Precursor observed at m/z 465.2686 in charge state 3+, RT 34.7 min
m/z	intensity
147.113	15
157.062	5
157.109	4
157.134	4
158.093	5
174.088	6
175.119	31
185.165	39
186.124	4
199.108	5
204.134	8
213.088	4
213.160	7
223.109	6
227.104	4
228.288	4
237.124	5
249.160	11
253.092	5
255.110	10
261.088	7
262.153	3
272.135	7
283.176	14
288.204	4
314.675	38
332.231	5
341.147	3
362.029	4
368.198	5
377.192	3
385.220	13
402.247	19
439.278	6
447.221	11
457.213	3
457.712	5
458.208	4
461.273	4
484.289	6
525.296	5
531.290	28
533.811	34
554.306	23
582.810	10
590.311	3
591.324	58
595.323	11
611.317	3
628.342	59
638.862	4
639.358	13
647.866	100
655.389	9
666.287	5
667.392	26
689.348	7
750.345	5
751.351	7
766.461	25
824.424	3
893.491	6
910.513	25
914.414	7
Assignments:
175.119	y1 +R
288.204	y2 +L
402.247	y3 +N
531.290	y4 +E
628.342	y5 +P
314.675	y5^2+
910.513	y8 +PGK
533.811	y9^2+ +R
591.324	y10^2+ +D
647.866	y11^2+ +L
213.160	b2 +VL
484.289	b4 +DR
766.461	b7 +PGK
157.109	y1-H2O
158.093	y1-NH3
385.220	y3-NH3
611.317	y5-NH3
893.491	y8-NH3
525.296	y9-NH3^2+
582.810	y10-NH3^2+
638.862	y11-H2O^2+
639.358	y11-NH3^2+
185.165	a2
186.124	int. GK
199.108	int. PE-CO
227.104	int. PE
272.135	int. DR
283.176	int. PGK
341.147	int. PEN
439.278	int. RPGK
Peptide call: VLDRPGKPENLR
Probability correct: 0.99
Close rivals: none found
Elemental formula: C60H104N20O18
Cleavages seen: 9 of 11
Neutral mass: 1392.784 Da
Residues the ladder does not order: P5-K7

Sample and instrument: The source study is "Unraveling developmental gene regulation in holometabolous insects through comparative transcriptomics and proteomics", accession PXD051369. The analysed material came from Bombyx mori. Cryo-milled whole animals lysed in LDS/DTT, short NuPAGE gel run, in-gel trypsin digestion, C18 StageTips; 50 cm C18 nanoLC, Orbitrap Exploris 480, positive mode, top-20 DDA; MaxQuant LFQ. Conditions of this sample: material: whole animal; time: egg, freshly laid (white); stage: egg. Digestion of the proteins employed trypsin. MS/MS on Orbitrap Exploris 480, fragmentation by HCD.